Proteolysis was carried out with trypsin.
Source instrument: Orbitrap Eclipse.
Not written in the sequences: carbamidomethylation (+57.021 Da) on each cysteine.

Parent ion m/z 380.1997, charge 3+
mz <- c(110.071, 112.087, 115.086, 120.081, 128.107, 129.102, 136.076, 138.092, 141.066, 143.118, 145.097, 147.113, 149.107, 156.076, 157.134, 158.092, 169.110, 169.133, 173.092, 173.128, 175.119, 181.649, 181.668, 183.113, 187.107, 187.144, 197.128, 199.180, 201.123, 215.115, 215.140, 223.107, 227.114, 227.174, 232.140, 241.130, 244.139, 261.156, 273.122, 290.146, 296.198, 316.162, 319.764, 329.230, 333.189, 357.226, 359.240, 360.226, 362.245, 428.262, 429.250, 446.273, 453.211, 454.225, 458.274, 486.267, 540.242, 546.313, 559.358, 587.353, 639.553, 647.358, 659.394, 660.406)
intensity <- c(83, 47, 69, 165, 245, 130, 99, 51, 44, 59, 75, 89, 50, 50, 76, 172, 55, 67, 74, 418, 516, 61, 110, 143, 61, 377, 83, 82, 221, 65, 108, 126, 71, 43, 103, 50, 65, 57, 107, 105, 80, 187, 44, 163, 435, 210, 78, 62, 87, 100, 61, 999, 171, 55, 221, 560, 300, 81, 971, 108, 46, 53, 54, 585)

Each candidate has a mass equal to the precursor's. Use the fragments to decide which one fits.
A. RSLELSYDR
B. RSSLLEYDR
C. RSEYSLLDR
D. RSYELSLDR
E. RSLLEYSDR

A; RSLELSYDR. Matched b and y ions by option: 7 for A, 4 for B, 3 for C, 3 for D and 5 for E.

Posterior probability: 99%
Annotated peaks: 112.087 R-17 immonium; 136.076 Y immonium; 158.092 y1-17; 175.119 y1; 227.114 b2-17; 244.139 b2; 273.122 y2-17; 290.146 y2; 329.230 a3; 357.226 b3; 453.211 y3; 458.274 a4; 486.267 b4; 540.242 y4